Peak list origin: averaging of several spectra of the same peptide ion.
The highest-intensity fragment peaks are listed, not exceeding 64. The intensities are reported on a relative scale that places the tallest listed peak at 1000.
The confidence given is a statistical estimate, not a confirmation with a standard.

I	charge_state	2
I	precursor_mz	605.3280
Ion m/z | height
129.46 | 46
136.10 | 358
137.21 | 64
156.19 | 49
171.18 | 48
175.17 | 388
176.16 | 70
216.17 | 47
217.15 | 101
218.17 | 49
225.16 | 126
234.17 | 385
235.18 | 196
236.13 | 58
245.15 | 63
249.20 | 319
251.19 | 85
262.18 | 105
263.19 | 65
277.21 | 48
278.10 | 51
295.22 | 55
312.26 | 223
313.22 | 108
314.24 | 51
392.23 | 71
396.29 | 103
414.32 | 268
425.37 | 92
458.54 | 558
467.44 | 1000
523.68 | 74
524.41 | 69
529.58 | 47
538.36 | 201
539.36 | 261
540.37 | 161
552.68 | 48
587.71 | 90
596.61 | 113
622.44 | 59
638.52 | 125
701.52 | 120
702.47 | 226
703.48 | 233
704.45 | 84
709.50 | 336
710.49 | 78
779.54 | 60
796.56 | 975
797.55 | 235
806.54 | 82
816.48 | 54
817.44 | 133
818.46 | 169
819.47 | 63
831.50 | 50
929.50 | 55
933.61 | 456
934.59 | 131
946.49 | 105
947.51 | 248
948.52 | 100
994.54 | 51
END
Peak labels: 175.17 is y1 +R | 312.26 is y2 +H | 425.37 is y3 +I | 524.41 is y4 +V | 638.52 is y5 +N | 709.50 is y6 +A | 796.56 is y7 +S | 933.61 is y8 +H | 467.44 is y8++ | 277.21 is b2 +YI | 414.32 is b3 +H | 295.22 is y2-NH3 | 779.54 is y7-NH3 | 458.54 is y8-H2O++ | 396.29 is b3-H2O | 249.20 is a2 | 596.61 is p-H2O++ | 710.49 is y6 isotope | 797.55 is y7 isotope | 934.59 is y8 isotope
Suggested sequence: YIHSANVIHR
Est. probability: 99%
Molecular formula: C54H84N18O14; Calculated mass: 1208.6414 Da

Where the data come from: This one is from Zea mays. Fragmentation was done with HCD. The fragment scans are low resolution (about ±0.5 m/z).